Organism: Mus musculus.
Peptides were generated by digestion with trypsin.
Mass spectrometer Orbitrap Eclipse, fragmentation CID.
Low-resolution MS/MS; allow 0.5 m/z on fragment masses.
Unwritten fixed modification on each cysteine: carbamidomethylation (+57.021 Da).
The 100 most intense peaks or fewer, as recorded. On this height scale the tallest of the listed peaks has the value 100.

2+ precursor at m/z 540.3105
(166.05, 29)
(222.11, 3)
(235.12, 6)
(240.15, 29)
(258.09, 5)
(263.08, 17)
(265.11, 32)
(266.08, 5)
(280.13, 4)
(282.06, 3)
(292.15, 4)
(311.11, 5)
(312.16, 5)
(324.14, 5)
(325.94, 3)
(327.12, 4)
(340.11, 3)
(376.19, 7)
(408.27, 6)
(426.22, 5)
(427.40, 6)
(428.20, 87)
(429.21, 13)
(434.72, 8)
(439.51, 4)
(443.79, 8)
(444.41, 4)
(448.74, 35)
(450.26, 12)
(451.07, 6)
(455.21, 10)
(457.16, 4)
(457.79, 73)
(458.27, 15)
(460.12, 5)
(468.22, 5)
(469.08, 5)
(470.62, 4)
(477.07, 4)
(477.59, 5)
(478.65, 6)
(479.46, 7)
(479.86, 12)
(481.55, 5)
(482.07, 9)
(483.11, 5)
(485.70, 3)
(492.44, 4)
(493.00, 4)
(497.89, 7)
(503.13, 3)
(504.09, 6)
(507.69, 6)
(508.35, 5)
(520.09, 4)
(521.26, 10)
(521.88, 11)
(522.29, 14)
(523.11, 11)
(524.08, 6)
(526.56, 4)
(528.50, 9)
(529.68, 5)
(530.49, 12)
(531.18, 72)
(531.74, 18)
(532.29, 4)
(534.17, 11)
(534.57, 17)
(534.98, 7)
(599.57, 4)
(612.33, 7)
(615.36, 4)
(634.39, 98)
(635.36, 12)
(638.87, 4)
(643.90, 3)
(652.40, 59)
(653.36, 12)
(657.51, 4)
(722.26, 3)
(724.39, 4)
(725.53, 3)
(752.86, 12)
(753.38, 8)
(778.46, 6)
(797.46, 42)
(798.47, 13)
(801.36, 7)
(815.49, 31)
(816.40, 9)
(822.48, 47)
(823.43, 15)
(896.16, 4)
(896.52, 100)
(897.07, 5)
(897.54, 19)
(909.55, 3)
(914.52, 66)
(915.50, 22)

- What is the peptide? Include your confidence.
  {"EKPLALYVF": "99%"}

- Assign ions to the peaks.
  166.05 y1+, 240.15 b2-H2O+, 258.09 b2+, 265.11 y2+, 428.20 y3+, 429.21 y3+ iso1, 450.26 b4-H2O+, 457.79 b8++, 468.22 b4+, 521.26 b5-H2O+, 522.29 b5-NH3+, 531.18 prec-H2O++, 612.33 y5+, 634.39 b6-H2O+, 652.40 b6+, 653.36 b6+ iso1, 797.46 b7-H2O+, 815.49 b7+, 816.40 b7+ iso1, 822.48 y7+, 823.43 y7+ iso1, 896.52 b8-H2O+, 914.52 b8+, 915.50 b8+ iso1

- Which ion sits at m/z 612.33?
  The peak at m/z 612.33 belongs to y5+, i.e. the last 5 residues (ALYVF), charge 1+.